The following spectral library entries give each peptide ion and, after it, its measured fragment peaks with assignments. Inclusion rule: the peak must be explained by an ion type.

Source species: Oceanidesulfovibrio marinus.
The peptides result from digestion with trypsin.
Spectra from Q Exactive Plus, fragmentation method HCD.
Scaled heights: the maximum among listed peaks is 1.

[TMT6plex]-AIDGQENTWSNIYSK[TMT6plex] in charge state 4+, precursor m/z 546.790
<peaks>
(101.0713 : 0.032) [imm. Q]
(102.0554 : 0.180) [imm. E]
(136.0756 : 0.836) [imm. Y]
(159.0915 : 0.574) [imm. W]
(201.1231 : 0.040) [internal-ID-28]
(202.0820 : 0.058) [internal-SN]
(216.0977 : 0.045) [internal-NT]
(229.1181 : 0.055) [internal-ID]
(230.1700 : 0.277) [intact tag]
(232.1574 : 0.040) [y2^2+]
(288.1338 : 0.037) [internal-TW]
(301.2068 : 0.094) [b1]
(313.6884 : 0.049) [y3^2+]
(376.2750 : 0.678) [y1]
(388.1609 : 0.040) [internal-WSN]
(414.2907 : 0.181) [b2]
(445.2958 : 0.045) [y2-18]
(463.3072 : 1.000) [y2]
(529.3178 : 0.311) [b3]
(586.3372 : 0.119) [b4]
(608.3585 : 0.049) [y3-18]
(626.3702 : 0.513) [y3]
(714.3980 : 0.173) [b5]
(843.4402 : 0.097) [b6]
(957.4825 : 0.063) [b7]
(1040.5189 : 0.043) [b8-18]
(1058.5331 : 0.081) [b8]
</peaks>
Match confidence: 0.99

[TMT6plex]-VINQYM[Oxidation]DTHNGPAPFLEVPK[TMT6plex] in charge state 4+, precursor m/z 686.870
<peaks>
(101.0712 : 0.012) [imm. Q]
(102.0552 : 0.042) [imm. E]
(110.0714 : 0.025) [imm. H]
(120.0809 : 0.045) [imm. F]
(136.0755 : 0.065) [imm. Y]
(197.1284 : 0.013) [internal-VP]
(215.1382 : 0.017) [internal-LE-28]
(217.1332 : 0.085) [internal-PF-28]
(230.1699 : 0.112) [intact tag]
(237.1676 : 0.238) [y2^2+]
(243.1336 : 0.069) [internal-LE]
(245.1279 : 0.065) [internal-PF]
(286.7016 : 0.014) [y3^2+]
(329.2379 : 0.034) [b1]
(358.2116 : 0.034) [internal-PFL]
(376.2748 : 0.175) [y1]
(442.3220 : 0.026) [b2]
(473.3277 : 1.000) [y2]
(487.2542 : 0.047) [internal-PFLE]
(556.3649 : 0.013) [b3]
(572.3964 : 0.051) [y3]
(674.3298 : 0.013) [b9^2+]
(684.4255 : 0.026) [b4]
(701.4385 : 0.037) [y4]
(731.3511 : 0.036) [b10^2+]
(759.8628 : 0.076) [b11^2+]
(808.3907 : 0.012) [b12^2+]
(808.8903 : 0.016) [b12^2+ isotope]
(814.5206 : 0.010) [y5]
(834.8972 : 0.012) [b13-18^2+]
(835.3967 : 0.042) [b13-17^2+]
(843.9083 : 0.282) [b13^2+]
(847.4833 : 0.011) [b5]
(957.4568 : 0.020) [b15-17^2+]
(965.9689 : 0.136) [b15^2+]
(1022.5139 : 0.020) [b16^2+]
(1087.0334 : 0.045) [b17^2+]
(1109.5493 : 0.019) [b7]
</peaks>
Match confidence: 0.99

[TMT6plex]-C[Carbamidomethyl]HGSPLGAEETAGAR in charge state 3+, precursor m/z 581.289
<peaks>
(102.0552 : 0.155) [imm. E]
(112.0871 : 0.144) [imm. R-17]
(158.0921 : 0.088) [y1-17]
(175.1187 : 0.577) [y1]
(230.1698 : 1.000) [intact tag]
(264.1335 : 0.131) [b2^2+]
(268.1653 : 0.101) [internal-PLG]
(292.6439 : 0.403) [b3^2+]
(303.1766 : 0.086) [y3]
(327.1544 : 0.483) [b4-18^2+]
(336.1595 : 0.814) [b4^2+]
(374.2177 : 0.992) [y4]
(375.6808 : 0.191) [b5-18^2+]
(384.6862 : 0.194) [b5^2+]
(390.2000 : 0.102) [b1]
(441.2262 : 0.096) [b6^2+]
(460.7359 : 0.073) [b7-18^2+]
(469.7394 : 0.264) [b7^2+]
(475.2614 : 0.257) [y5]
(505.2553 : 0.128) [b8^2+]
(527.2604 : 0.140) [b2]
(536.2737 : 0.116) [y11^2+]
(584.2794 : 0.108) [b3]
(604.3035 : 0.246) [y6]
(643.3165 : 0.139) [a4]
(653.3021 : 0.295) [b4-18]
(671.3128 : 0.650) [b4]
(715.3356 : 0.071) [y7-18]
(733.3462 : 0.302) [y7]
(804.3837 : 0.199) [y8]
(843.3953 : 0.099) [y9-18]
(861.4051 : 0.856) [y9]
(974.4896 : 0.225) [y10]
(1071.5391 : 0.184) [y11]
(1335.6323 : 0.071) [y14-17]
</peaks>
Match confidence: 0.99

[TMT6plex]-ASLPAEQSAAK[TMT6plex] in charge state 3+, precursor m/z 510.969
<peaks>
(101.0713 : 0.162) [imm. Q]
(102.0553 : 0.294) [imm. E]
(141.1019 : 0.031) [internal-PA-28]
(159.0763 : 0.064) [internal-SA]
(169.0970 : 0.103) [internal-PA]
(198.0869 : 0.156) [internal-QS-18]
(216.0978 : 0.042) [internal-QS]
(230.1699 : 0.325) [intact tag]
(240.0973 : 0.140) [internal-EQ-18]
(258.1080 : 0.059) [internal-EQ]
(273.2118 : 0.025) [a1]
(298.1389 : 0.204) [internal-PAE]
(301.2071 : 0.055) [b1]
(358.2180 : 0.127) [y5-18^2+]
(376.2749 : 0.688) [y1]
(388.2386 : 0.164) [b2]
(426.1978 : 0.051) [internal-PAEQ]
(447.3120 : 0.899) [y2]
(473.3271 : 0.117) [a3]
(483.3114 : 0.062) [b3-18]
(501.3225 : 1.000) [b3]
(518.3490 : 0.429) [y3]
(587.3726 : 0.031) [y4-18]
(598.3758 : 0.046) [b4]
(605.3808 : 0.475) [y4]
(641.4175 : 0.064) [a5]
(669.4126 : 0.590) [b5]
(715.4307 : 0.030) [y5-18]
(716.4145 : 0.065) [y5-17]
(733.4390 : 0.054) [y5]
(770.4579 : 0.050) [a6]
(798.4547 : 0.345) [b6]
</peaks>
Match confidence: 0.99